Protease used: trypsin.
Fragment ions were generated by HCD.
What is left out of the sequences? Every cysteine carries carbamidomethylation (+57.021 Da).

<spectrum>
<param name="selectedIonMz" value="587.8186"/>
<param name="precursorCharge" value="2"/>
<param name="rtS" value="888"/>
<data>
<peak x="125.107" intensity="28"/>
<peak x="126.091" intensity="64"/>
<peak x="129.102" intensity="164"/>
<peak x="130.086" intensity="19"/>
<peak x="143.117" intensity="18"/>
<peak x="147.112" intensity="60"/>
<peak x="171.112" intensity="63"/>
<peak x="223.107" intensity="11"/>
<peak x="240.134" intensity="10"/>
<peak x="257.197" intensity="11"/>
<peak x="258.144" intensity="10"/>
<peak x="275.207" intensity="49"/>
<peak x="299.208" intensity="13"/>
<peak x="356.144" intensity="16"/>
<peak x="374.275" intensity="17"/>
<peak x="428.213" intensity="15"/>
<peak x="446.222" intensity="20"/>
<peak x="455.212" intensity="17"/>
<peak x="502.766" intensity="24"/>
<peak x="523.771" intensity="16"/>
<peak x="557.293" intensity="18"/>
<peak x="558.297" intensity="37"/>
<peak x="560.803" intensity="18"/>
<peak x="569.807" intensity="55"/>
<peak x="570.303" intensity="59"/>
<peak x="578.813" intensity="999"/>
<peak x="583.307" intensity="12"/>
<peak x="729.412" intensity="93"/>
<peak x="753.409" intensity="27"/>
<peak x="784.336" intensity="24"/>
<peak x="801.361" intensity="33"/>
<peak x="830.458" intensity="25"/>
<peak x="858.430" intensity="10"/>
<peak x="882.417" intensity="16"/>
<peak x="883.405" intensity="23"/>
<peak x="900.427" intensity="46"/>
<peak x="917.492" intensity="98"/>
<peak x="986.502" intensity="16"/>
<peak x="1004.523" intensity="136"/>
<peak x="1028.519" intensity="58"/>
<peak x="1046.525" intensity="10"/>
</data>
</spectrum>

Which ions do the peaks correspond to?
m/z 147.112: y_1
m/z 275.207: y_2
m/z 374.275: y_3
m/z 729.412: y_6
m/z 830.458: y_7
m/z 917.492: y_8
m/z 1004.523: y_9
m/z 502.766: y_9(2+)
m/z 171.112: b_1
m/z 258.144: b_2
m/z 446.222: b_4
m/z 801.361: b_7
m/z 900.427: b_8
m/z 1028.519: b_9
m/z 129.102: y_1-18
m/z 130.086: y_1-17
m/z 257.197: y_2-18
m/z 240.134: b_2-18
m/z 428.213: b_4-18
m/z 784.336: b_7-17
m/z 882.417: b_8-18
m/z 883.405: b_8-17
m/z 143.117: a_1
m/z 578.813: precursor-18(2+)
m/z 356.144: internal-PEE
m/z 455.212: internal-PEEV
m/z 583.307: internal-PEEVK

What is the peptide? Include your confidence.
(ac)-KSSTPEEVKK [99%]

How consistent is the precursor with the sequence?
Using the theoretical m/z of 587.8193, one obtains an error of -1.3 ppm.

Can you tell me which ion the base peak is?
The signal at m/z 578.813 is annotated precursor-18(2+): the whole peptide after loss of water.